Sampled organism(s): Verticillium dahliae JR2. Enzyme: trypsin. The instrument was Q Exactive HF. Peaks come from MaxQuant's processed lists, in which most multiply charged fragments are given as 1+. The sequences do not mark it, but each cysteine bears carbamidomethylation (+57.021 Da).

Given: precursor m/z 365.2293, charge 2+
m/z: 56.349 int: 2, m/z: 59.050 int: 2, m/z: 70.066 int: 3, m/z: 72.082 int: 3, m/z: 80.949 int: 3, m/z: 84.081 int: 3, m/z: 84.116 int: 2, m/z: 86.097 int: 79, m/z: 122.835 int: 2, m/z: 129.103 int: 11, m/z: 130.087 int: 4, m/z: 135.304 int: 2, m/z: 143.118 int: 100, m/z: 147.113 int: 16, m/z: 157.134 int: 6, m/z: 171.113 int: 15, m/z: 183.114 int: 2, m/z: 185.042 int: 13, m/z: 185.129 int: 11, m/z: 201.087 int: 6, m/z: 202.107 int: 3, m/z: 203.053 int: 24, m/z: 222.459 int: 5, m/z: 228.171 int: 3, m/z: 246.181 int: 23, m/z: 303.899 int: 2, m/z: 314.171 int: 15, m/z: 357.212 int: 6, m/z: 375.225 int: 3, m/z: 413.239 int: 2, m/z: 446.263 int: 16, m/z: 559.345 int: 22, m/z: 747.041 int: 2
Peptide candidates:
1. GLLAEVK | 0.65
2. GIIAEVK | 0.30
Leucine and isoleucine cannot be told apart here.
Neutral mass: 728.444 Da
Ions assigned (top candidate): 143.118 a2; 86.097 imm. L/I; 246.181 y2; 559.345 y5; 446.263 y4; 147.113 y1; 171.113 b2; 314.171 int LAE; 129.103 y1-H2O; 185.129 int LA; 357.212 y3-H2O; 201.087 int AE; 157.134 int LA-CO; 130.087 y1-NH3; 72.082 imm. V; 84.081 imm. K-NH3; 228.171 y2-H2O; 375.225 y3; 413.239 int LAEV